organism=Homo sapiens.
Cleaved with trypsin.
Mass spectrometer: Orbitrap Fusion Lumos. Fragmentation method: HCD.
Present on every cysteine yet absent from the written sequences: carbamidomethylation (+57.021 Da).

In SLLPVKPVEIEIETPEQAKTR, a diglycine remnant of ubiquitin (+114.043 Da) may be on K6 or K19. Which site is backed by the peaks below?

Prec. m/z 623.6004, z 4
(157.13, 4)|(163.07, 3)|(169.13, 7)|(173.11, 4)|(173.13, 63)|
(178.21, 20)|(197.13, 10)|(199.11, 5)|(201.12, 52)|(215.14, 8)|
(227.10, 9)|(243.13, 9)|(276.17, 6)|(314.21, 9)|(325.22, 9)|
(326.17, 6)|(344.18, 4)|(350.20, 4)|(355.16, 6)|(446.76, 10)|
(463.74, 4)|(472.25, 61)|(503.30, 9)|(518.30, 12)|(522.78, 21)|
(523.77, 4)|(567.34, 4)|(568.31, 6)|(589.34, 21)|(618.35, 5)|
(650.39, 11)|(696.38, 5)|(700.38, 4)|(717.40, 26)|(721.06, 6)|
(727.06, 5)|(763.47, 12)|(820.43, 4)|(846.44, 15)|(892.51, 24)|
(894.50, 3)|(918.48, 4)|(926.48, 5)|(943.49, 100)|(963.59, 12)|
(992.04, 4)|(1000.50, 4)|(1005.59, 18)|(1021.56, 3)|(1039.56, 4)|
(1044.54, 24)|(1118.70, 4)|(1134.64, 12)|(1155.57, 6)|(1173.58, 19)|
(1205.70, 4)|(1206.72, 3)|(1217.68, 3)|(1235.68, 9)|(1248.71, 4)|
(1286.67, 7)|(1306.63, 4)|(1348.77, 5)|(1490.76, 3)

The residue carrying it is K19: SLLPVKPVEIEIETPEQAK(+114.04)TR. A fit to y5 at 717.40, y7 at 943.49 and y8 at 1044.54 is obtained with K19 and not with K6.

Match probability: 99%
Peaks accounted for: 276.17 (y2) | 518.30 (y3) | 589.34 (y4) | 717.40 (y5) | 846.44 (y6) | 943.49 (y7) | 472.25 (y7++) | 1044.54 (y8) | 522.78 (y8++) | 1173.58 (y9) | 1286.67 (y10) | 201.12 (b2) | 314.21 (b3) | 963.59 (b9) | 1205.70 (b11) | 350.20 (y5-H2O++) | 463.74 (y7-NH3++) | 1155.57 (y9-H2O) | 918.48 (y15-H2O++) | 173.13 (a2) | 169.13 (PV-CO internal) | 197.13 (PV internal) | 199.11 (TP internal) | 215.14 (EI-CO internal) | 227.10 (PE internal) | 243.13 (EI internal) | 325.22 (PVK internal) | 326.17 (PVE internal) | 344.18 (IET internal) | 355.16 (PEQ internal) | 650.39 (PVKPVE internal)